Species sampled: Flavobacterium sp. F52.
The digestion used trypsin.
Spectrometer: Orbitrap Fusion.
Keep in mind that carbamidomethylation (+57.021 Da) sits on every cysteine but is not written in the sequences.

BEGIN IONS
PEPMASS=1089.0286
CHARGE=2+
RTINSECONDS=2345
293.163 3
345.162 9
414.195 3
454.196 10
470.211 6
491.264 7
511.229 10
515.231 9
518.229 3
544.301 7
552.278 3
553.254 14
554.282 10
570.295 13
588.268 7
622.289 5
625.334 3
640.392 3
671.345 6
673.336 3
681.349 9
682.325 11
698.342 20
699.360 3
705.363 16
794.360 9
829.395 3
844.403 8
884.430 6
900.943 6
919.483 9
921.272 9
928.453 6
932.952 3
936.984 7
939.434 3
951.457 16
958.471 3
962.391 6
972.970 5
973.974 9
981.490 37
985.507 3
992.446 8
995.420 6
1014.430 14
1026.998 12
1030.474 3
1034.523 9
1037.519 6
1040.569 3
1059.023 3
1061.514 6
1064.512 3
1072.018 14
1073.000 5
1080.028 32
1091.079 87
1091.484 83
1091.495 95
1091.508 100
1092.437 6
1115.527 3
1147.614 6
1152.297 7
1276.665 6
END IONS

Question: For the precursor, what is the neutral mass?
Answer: Subtract 1.00728 from the m/z and multiply the result by 2: 2176.043 Da.

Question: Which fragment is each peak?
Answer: y4 = 491.264; y6 +DV = 705.363; y8 +LT = 919.483; y9 +D = 1034.523; y10 +I = 1147.614; y17^2+ = 932.952; y18^2+ +P = 981.490; b4 = 414.195; b6 +GV = 570.295; b7 +Q = 698.342; b8 +M = 829.395; b10 +NS = 1030.474; y18-NH3^2+ = 972.970; b5-NH3 = 454.196; b6-H2O = 552.278; b6-NH3 = 553.254; parent-H2O^2+ = 1080.028; NVM internal = 345.162

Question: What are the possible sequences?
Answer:
1. QSPTGVQMNSIDLTDVNVMK, high